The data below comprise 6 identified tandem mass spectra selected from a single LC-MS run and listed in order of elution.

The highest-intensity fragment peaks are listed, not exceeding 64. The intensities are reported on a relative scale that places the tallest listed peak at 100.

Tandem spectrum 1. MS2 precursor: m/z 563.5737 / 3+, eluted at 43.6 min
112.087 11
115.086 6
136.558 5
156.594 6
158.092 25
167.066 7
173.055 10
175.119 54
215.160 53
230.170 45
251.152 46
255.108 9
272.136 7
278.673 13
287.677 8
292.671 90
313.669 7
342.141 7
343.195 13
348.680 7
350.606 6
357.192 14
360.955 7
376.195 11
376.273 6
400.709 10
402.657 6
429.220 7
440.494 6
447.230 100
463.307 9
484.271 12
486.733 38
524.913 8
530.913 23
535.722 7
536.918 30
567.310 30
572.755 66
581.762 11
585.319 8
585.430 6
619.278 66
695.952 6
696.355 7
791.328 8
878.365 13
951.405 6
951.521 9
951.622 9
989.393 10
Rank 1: [+229.1629]-RDT[+79.9663]ESGDGDASNR
Probability correct: 0.99
Competing matches: none found
Theoretical neutral mass: 1687.7002 Da
Error: -0.5 ppm
Share of listed intensity explained: 69%
Marked peaks:
112.087 11 imm. R-NH3
115.086 6 n/a
136.558 5 n/a
156.594 6 n/a
158.092 25 y1-NH3
167.066 7 n/a
173.055 10 internal GD
175.119 54 y1
215.160 53 n/a
230.170 45 cleaved tag
251.152 46 b2++
255.108 9 n/a
272.136 7 y2-NH3
278.673 13 n/a
287.677 8 n/a
292.671 90 b3-H3PO4++
313.669 7 n/a
342.141 7 n/a
343.195 13 n/a
348.680 7 n/a
350.606 6 n/a
357.192 14 b4-H3PO4++
360.955 7 n/a
376.195 11 y3
376.273 6 n/a
400.709 10 b5-H3PO4++
402.657 6 n/a
429.220 7 y4-H2O
440.494 6 n/a
447.230 100 y4
463.307 9 n/a
484.271 12 b2-NH3
486.733 38 b7-H3PO4++
524.913 8 n/a
530.913 23 prec-H3PO4+++
535.722 7 b7++
536.918 30 n/a
567.310 30 n/a
572.755 66 b9-H3PO4++
581.762 11 n/a
585.319 8 n/a
585.430 6 n/a
619.278 66 y6
695.952 6 n/a
696.355 7 n/a
791.328 8 y8
878.365 13 y9
951.405 6 n/a
951.521 9 n/a
951.622 9 n/a
989.393 10 y10-H2O

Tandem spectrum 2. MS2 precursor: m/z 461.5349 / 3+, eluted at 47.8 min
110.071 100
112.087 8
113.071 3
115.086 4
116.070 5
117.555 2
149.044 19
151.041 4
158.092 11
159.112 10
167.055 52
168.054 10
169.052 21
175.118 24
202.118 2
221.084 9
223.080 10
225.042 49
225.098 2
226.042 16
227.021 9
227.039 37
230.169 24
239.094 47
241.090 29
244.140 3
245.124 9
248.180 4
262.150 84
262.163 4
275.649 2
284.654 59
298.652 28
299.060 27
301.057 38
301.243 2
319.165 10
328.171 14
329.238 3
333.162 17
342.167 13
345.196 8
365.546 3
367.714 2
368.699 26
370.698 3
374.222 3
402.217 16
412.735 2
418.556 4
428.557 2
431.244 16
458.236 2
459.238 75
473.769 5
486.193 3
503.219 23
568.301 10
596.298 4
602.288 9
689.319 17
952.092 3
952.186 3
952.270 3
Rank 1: [+229.1629]-DGGHSVGS[+79.9663]DSR
Probability correct: 0.90
Competing matches: [+229.1629]-DGGHS[+79.9663]VGSDSR 0.05
The site of the modification is ambiguous.
Theoretical neutral mass: 1381.5826 Da
Error: +0.2 ppm
Share of listed intensity explained: 47%
Marked peaks under the best match:
110.071 100 imm. H
112.087 8 imm. R-NH3
113.071 3 n/a
115.086 4 n/a
116.070 5 n/a
117.555 2 n/a
149.044 19 n/a
151.041 4 n/a
158.092 11 y1-NH3
159.112 10 n/a
167.055 52 n/a
168.054 10 n/a
169.052 21 n/a
175.118 24 y1
202.118 2 n/a
221.084 9 n/a
223.080 10 n/a
225.042 49 n/a
225.098 2 internal HS
226.042 16 n/a
227.021 9 n/a
227.039 37 n/a
230.169 24 cleaved tag
239.094 47 n/a
241.090 29 n/a
244.140 3 y2-H2O
245.124 9 y2-NH3
248.180 4 n/a
262.150 84 y2
262.163 4 n/a
275.649 2 n/a
284.654 59 n/a
298.652 28 b4++
299.060 27 n/a
301.057 38 n/a
301.243 2 n/a
319.165 10 n/a
328.171 14 n/a
329.238 3 n/a
333.162 17 b5-H2O++
342.167 13 b5++
345.196 8 b1
365.546 3 n/a
367.714 2 n/a
368.699 26 n/a
370.698 3 n/a
374.222 3 a2
402.217 16 b2
412.735 2 n/a
418.556 4 n/a
428.557 2 n/a
431.244 16 a3
458.236 2 n/a
459.238 75 b3
473.769 5 n/a
486.193 3 n/a
503.219 23 y5-H3PO4
568.301 10 a4
596.298 4 b4
602.288 9 y6-H3PO4
689.319 17 y7-H3PO4
952.092 3 n/a
952.186 3 n/a
952.270 3 n/a

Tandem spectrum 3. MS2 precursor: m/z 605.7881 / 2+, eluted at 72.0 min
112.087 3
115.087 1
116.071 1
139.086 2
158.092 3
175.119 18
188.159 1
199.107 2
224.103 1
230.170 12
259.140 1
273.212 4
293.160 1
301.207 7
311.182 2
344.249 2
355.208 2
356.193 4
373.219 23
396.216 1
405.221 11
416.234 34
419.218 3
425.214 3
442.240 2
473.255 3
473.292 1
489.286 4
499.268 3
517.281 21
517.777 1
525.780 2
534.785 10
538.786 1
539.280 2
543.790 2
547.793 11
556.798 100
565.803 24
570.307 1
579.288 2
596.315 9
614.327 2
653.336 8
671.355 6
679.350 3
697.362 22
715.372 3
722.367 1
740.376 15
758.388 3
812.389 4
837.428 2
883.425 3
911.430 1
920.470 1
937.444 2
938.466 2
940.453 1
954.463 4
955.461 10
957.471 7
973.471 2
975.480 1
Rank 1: [+229.1629]-ADTPGS[+79.9663]PTR
Probability correct: 0.99
Competing matches: none found
Theoretical neutral mass: 1209.5594 Da
Error: +1.9 ppm
Share of listed intensity explained: 66%
Marked peaks:
112.087 3 imm. R-NH3
115.087 1 n/a
116.071 1 n/a
139.086 2 n/a
158.092 3 y1-NH3
175.119 18 y1
188.159 1 n/a
199.107 2 internal TP
224.103 1 n/a
230.170 12 cleaved tag
259.140 1 y2-NH3
273.212 4 a1
293.160 1 n/a
301.207 7 b1
311.182 2 n/a
344.249 2 n/a
355.208 2 y3-H2O
356.193 4 y3-NH3
373.219 23 y3
396.216 1 n/a
405.221 11 n/a
416.234 34 b2
419.218 3 n/a
425.214 3 n/a
442.240 2 y4-H3PO4
473.255 3 n/a
473.292 1 n/a
489.286 4 a3
499.268 3 b3-H2O
517.281 21 b3
517.777 1 n/a
525.780 2 n/a
534.785 10 n/a
538.786 1 n/a
539.280 2 n/a
543.790 2 n/a
547.793 11 n/a
556.798 100 prec-H3PO4++
565.803 24 n/a
570.307 1 n/a
579.288 2 n/a
596.315 9 n/a
614.327 2 b4
653.336 8 n/a
671.355 6 b5
679.350 3 n/a
697.362 22 y7-H3PO4
715.372 3 n/a
722.367 1 n/a
740.376 15 b6-H3PO4
758.388 3 n/a
812.389 4 y8-H3PO4
837.428 2 b7-H3PO4
883.425 3 n/a
911.430 1 n/a
920.470 1 n/a
937.444 2 n/a
938.466 2 n/a
940.453 1 n/a
954.463 4 n/a
955.461 10 n/a
957.471 7 n/a
973.471 2 n/a
975.480 1 n/a

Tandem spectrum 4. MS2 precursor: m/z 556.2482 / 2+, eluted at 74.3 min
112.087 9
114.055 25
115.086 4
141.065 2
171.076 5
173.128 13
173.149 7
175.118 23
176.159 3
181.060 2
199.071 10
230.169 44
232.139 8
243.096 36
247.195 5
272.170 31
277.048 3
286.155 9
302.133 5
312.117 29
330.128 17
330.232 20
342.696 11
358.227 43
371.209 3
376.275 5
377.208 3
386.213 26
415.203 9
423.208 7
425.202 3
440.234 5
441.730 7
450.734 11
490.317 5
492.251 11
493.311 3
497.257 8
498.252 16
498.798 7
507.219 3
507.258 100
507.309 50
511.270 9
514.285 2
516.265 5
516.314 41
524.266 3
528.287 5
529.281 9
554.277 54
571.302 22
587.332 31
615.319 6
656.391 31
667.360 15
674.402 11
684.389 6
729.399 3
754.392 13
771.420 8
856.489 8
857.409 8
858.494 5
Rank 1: [+42.0106]-AESLGGS[+79.9663]RGR
Probability correct: 0.99
Competing matches: none found
Theoretical neutral mass: 1110.4819 Da
Error: -0.0 ppm
Share of listed intensity explained: 37%
Marked peaks:
112.087 9 imm. R-NH3
114.055 25 b1
115.086 4 n/a
141.065 2 n/a
171.076 5 n/a
173.128 13 n/a
173.149 7 n/a
175.118 23 y1
176.159 3 n/a
181.060 2 n/a
199.071 10 n/a
230.169 44 n/a
232.139 8 y2
243.096 36 b2
247.195 5 n/a
272.170 31 n/a
277.048 3 n/a
286.155 9 y6-H3PO4++
302.133 5 a3
312.117 29 b3-H2O
330.128 17 b3
330.232 20 n/a
342.696 11 y7-H3PO4++
358.227 43 n/a
371.209 3 n/a
376.275 5 n/a
377.208 3 n/a
386.213 26 y8-H3PO4++
415.203 9 n/a
423.208 7 n/a
425.202 3 b4-H2O
440.234 5 n/a
441.730 7 n/a
450.734 11 y9-H3PO4++
490.317 5 n/a
492.251 11 n/a
493.311 3 n/a
497.257 8 n/a
498.252 16 n/a
498.798 7 n/a
507.219 3 n/a
507.258 100 prec-H3PO4++
507.309 50 n/a
511.270 9 n/a
514.285 2 y5-H3PO4
516.265 5 n/a
516.314 41 n/a
524.266 3 n/a
528.287 5 n/a
529.281 9 n/a
554.277 54 n/a
571.302 22 y6-H3PO4
587.332 31 n/a
615.319 6 n/a
656.391 31 n/a
667.360 15 n/a
674.402 11 n/a
684.389 6 y7-H3PO4
729.399 3 n/a
754.392 13 n/a
771.420 8 y8-H3PO4
856.489 8 n/a
857.409 8 n/a
858.494 5 n/a

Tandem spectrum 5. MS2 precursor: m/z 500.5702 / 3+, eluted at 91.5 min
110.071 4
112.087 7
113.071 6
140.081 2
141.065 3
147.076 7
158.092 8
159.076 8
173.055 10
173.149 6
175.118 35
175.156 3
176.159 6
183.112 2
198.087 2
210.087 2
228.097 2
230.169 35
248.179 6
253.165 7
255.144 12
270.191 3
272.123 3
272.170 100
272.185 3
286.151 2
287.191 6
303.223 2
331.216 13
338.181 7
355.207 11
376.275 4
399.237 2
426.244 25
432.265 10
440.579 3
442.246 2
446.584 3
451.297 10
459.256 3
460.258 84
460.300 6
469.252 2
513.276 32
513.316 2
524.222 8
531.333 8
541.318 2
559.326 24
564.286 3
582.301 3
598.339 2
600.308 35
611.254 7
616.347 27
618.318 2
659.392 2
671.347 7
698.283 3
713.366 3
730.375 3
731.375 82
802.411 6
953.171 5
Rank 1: [+229.1629]-TEVGDASSAT[+79.9663]PR
Probability correct: 0.99
Competing matches: none found
Theoretical neutral mass: 1498.6868 Da
Error: +1.3 ppm
Share of listed intensity explained: 82%
Marked peaks:
110.071 4 n/a
112.087 7 imm. R-NH3
113.071 6 n/a
140.081 2 n/a
141.065 3 internal AS-H2O
147.076 7 n/a
158.092 8 y1-NH3
159.076 8 internal AS
173.055 10 internal GD
173.149 6 n/a
175.118 35 y1
175.156 3 n/a
176.159 6 n/a
183.112 2 n/a
198.087 2 n/a
210.087 2 n/a
228.097 2 n/a
230.169 35 cleaved tag
248.179 6 n/a
253.165 7 n/a
255.144 12 y2-NH3
270.191 3 n/a
272.123 3 internal VGD
272.170 100 y2
272.185 3 n/a
286.151 2 n/a
287.191 6 n/a
303.223 2 a1
331.216 13 b1
338.181 7 n/a
355.207 11 y3-H3PO4
376.275 4 n/a
399.237 2 n/a
426.244 25 y4-H3PO4
432.265 10 a2
440.579 3 n/a
442.246 2 b2-H2O
446.584 3 n/a
451.297 10 n/a
459.256 3 n/a
460.258 84 b2
460.300 6 n/a
469.252 2 n/a
513.276 32 y5-H3PO4
513.316 2 n/a
524.222 8 y4
531.333 8 a3
541.318 2 b3-H2O
559.326 24 b3
564.286 3 n/a
582.301 3 n/a
598.339 2 b4-H2O
600.308 35 y6-H3PO4
611.254 7 y5
616.347 27 b4
618.318 2 n/a
659.392 2 n/a
671.347 7 y7-H3PO4
698.283 3 y6
713.366 3 b5-H2O
730.375 3 n/a
731.375 82 b5
802.411 6 b6
953.171 5 n/a

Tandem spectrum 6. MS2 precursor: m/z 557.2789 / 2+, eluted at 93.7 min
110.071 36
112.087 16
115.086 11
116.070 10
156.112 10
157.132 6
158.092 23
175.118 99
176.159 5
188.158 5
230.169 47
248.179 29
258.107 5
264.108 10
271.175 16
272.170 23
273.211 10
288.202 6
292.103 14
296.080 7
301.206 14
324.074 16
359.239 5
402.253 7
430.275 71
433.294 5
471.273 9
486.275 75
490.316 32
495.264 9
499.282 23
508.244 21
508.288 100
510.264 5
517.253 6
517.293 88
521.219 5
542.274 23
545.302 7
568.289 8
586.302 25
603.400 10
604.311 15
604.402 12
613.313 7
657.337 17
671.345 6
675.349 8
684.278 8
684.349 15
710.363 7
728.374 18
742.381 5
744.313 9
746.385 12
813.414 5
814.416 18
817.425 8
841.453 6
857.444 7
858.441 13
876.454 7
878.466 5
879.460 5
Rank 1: [+229.1629]-ATS[+79.9663]DAALR
Probability correct: 0.95
Competing matches: none found
Theoretical neutral mass: 1112.5430 Da
Error: +0.2 ppm
Share of listed intensity explained: 44%
Marked peaks:
110.071 36 n/a
112.087 16 imm. R-NH3
115.086 11 n/a
116.070 10 n/a
156.112 10 n/a
157.132 6 n/a
158.092 23 y1-NH3
175.118 99 y1
176.159 5 n/a
188.158 5 n/a
230.169 47 cleaved tag
248.179 29 n/a
258.107 5 internal DAA
264.108 10 n/a
271.175 16 y2-NH3
272.170 23 n/a
273.211 10 a1
288.202 6 y2
292.103 14 n/a
296.080 7 n/a
301.206 14 b1
324.074 16 n/a
359.239 5 y3
402.253 7 b2
430.275 71 y4
433.294 5 n/a
471.273 9 b3-H3PO4
486.275 75 n/a
490.316 32 n/a
495.264 9 n/a
499.282 23 n/a
508.244 21 n/a
508.288 100 prec-H3PO4++
510.264 5 n/a
517.253 6 n/a
517.293 88 n/a
521.219 5 n/a
542.274 23 n/a
545.302 7 y5
568.289 8 n/a
586.302 25 b4-H3PO4
603.400 10 n/a
604.311 15 n/a
604.402 12 n/a
613.313 7 n/a
657.337 17 b5-H3PO4
671.345 6 n/a
675.349 8 n/a
684.278 8 b4
684.349 15 n/a
710.363 7 n/a
728.374 18 b6-H3PO4
742.381 5 n/a
744.313 9 n/a
746.385 12 n/a
813.414 5 n/a
814.416 18 n/a
817.425 8 n/a
841.453 6 b7-H3PO4
857.444 7 n/a
858.441 13 n/a
876.454 7 n/a
878.466 5 n/a
879.460 5 n/a

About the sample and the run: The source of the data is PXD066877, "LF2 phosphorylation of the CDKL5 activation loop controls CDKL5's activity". Organism(s): Chlamydomonas reinhardtii. The sample: method: TMT 6-plex, Q Exactive Plus. Peptides were generated by digestion with trypsin. Ions fragmented via HCD.